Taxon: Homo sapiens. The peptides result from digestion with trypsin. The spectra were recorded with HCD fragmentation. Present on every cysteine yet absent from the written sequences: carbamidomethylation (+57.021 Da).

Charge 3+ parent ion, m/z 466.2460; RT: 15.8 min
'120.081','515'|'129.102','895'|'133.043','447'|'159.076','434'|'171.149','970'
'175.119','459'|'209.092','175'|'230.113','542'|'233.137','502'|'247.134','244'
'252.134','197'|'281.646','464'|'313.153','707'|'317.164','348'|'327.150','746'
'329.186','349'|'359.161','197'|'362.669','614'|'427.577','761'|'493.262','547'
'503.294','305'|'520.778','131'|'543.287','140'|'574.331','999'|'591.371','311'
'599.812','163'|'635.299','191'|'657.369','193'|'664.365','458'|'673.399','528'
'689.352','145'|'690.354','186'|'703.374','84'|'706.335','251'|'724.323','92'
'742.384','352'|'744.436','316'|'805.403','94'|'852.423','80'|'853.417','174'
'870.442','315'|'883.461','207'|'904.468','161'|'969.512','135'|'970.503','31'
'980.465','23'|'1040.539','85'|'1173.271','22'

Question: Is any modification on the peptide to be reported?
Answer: No reportable modification.

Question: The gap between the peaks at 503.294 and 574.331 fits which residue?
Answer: Subtraction gives 71.037, which matches the residue mass of alanine (A) (71.037).

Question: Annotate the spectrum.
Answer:
ion	m/z
y1 +R	175.119
y4 +INT	503.294
y5 +A	574.331
y6 +V	673.399
y7 +A	744.436
y8 +C	904.468
b5	493.262
b5++	247.134
b6++ +C	327.150
b7++ +A	362.669
immonium C(cam)	133.043

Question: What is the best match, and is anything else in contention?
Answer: ARAGHCAVAINTR
Confidence: confident
Other contenders: none close

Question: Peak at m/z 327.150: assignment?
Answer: At m/z 327.150: b6++, corresponding to the first 6 residues (ARAGHC), charge 2+.